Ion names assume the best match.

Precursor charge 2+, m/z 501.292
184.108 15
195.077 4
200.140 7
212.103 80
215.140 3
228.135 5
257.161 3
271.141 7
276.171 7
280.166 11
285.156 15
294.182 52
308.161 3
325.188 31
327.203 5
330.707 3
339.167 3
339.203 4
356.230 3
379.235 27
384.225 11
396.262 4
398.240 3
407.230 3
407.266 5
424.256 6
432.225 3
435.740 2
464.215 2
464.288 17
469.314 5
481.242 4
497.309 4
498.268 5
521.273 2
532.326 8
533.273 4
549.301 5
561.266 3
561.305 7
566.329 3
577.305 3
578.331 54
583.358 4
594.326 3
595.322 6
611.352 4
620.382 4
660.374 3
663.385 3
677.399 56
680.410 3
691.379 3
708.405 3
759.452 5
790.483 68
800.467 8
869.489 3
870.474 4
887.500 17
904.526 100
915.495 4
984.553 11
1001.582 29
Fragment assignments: 294.182: y(2), 407.266: y(3), 464.288: y(4), 578.331: y(5), 677.399: y(6), 339.203: y(6)++, 790.483: y(7), 904.526: y(8), 212.103: b(2), 325.188: b(3), 424.256: b(4), 595.322: b(6), 708.405: b(7), 276.171: y(2)-H2O, 561.305: y(5)-NH3, 660.374: y(6)-NH3, 887.500: y(8)-NH3, 195.077: b(2)-NH3, 308.161: b(3)-NH3, 407.230: b(4)-NH3, 521.273: b(5)-NH3, 577.305: b(6)-H2O, 691.379: b(7)-NH3, 184.108: a(2), 396.262: a(4), 680.410: a(7), 1001.582: prec, 200.140: internal NL-CO, 228.135: internal NL, 271.141: internal VNG, 285.156: internal NGI, 327.203: internal NLV, 384.225: internal LVNG, 432.225: internal NGIF
Assignment: PNLVNGIFK
Match confidence: almost certain
Matched intensity: 81%
Bonds covered: 7 of 8
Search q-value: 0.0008
Organism: Saccharomyces cerevisiae
Precursor neutral mass: 1000.569 Da
Termini: one end was not made by the enzyme

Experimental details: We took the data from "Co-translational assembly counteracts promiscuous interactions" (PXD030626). organism=Saccharomyces cerevisiae. Sample conditions: material: affinity pull-down eluate. The protease used was trypsin. The spectra were recorded on Orbitrap Fusion Lumos. Where isotope peaks gave a fragment's charge, it was converted to its singly charged m/z.